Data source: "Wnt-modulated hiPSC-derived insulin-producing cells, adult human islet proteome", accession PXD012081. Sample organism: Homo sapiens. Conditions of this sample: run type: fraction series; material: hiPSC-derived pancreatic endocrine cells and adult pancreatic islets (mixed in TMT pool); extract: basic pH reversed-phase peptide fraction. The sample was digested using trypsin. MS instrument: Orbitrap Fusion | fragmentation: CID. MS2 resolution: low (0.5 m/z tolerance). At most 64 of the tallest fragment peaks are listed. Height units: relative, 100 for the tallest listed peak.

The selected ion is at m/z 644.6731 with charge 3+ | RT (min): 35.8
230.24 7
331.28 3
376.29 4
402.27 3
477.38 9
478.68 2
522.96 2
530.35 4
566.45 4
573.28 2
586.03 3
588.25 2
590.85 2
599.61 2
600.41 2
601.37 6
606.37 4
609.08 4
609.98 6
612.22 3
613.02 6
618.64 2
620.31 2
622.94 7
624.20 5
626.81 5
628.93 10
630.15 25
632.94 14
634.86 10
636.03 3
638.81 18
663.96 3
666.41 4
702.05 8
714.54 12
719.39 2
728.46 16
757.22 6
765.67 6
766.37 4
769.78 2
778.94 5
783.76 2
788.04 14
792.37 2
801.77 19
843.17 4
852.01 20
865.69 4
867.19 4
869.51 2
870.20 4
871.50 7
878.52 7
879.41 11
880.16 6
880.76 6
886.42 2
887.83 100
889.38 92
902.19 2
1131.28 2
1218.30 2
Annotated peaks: 376.29 (y1), 477.38 (y2), 522.96 (y8^2+), 566.45 (y9^2+), 609.98 (y10^2+), 666.41 (y11^2+), 702.05 (y12^2+), 331.28 (b1), 402.27 (b2), 530.35 (b3), 601.37 (b4), 714.54 (b5), 728.46 (b13^2+), 778.94 (b14^2+), 801.77 (y14^2+ or b6), 638.81 (precursor-H2O^3+)
Peptide matches:
1. (tmt)-TAQALSSGSGSQETK(tmt), carrying a sodium ion in place of a proton (+21.982 Da) at an undetermined site: 90%
Source protein: Serine/threonine-protein kinase OSR1 (OXSR1, O95747) | Location: 417-431 | Neutral mass: 1930.997 Da